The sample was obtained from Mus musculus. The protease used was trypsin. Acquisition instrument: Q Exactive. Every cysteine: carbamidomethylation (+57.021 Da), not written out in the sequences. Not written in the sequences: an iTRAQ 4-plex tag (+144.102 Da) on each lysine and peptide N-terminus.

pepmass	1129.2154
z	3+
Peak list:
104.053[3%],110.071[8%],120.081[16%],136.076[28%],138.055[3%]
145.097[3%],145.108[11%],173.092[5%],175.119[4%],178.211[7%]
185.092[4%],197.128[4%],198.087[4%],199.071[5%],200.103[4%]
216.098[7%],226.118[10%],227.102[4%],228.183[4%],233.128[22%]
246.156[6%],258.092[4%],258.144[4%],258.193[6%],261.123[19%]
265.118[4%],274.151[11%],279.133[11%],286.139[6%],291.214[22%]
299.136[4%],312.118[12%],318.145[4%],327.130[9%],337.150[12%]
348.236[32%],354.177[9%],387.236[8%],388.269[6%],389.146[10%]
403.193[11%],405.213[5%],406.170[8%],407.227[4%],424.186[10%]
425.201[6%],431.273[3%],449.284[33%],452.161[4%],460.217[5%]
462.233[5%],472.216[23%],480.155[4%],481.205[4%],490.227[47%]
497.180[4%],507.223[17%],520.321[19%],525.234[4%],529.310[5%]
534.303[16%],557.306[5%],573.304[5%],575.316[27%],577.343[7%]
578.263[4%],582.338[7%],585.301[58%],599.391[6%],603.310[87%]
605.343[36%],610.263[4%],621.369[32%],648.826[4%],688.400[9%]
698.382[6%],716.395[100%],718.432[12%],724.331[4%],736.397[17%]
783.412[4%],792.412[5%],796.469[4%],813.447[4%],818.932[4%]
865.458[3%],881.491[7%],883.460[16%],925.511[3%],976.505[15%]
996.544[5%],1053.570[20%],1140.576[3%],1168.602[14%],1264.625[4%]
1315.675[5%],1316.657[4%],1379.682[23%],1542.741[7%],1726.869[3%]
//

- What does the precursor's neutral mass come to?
  3384.624 Da; that is (m/z − 1.00728) times 3.

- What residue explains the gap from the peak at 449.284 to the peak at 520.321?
  Delta = 71.037; match: alanine (A) (residue mass 71.037).

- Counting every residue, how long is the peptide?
  29 residues in total.

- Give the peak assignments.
  291.214 = y1, 348.236 = y2, 449.284 = y3, 520.321 = y4, 621.369 = y5, 736.397 = y6, 883.460 = y7, 996.544 = y8, 1053.570 = y9, 1168.602 = y10, 1315.675 = y11, 274.151 = b1, 403.193 = b2, 490.227 = b3, 603.310 = b4, 716.395 = b5, 813.447 = b6, 976.505 = b7, 431.273 = y3-18, 865.458 = y7-18, 472.216 = b3-18, 585.301 = b4-18, 698.382 = b5-18, 246.156 = a1, 462.233 = a3, 575.316 = a4, 688.400 = a5, 145.097 = internal-TA-28, 173.092 = internal-TA, 198.087 = internal-QS-18, 200.103 = internal-AQ, 216.098 = internal-QS, 233.128 = internal-PY-28, 261.123 = internal-PY, 265.118 = internal-YT, 286.139 = internal-EVG, 424.186 = internal-PYY, 525.234 = internal-PYYT, 724.331 = internal-PYYTAQ, 104.053 = imm(M), 120.081 = imm(F), 136.076 = imm(Y), 145.108 = whole tag

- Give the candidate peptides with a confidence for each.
    EESLLPYYTAQSGAEVGMFN[+0.9840]GLFDTATGK (0.99)

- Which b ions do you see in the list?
  b1, b2, b3, b4, b5, b6 and b7.

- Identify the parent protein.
  Golgi associated RAB2 interactor family member 4 (Garin4, B7XG49), residues 5 to 33.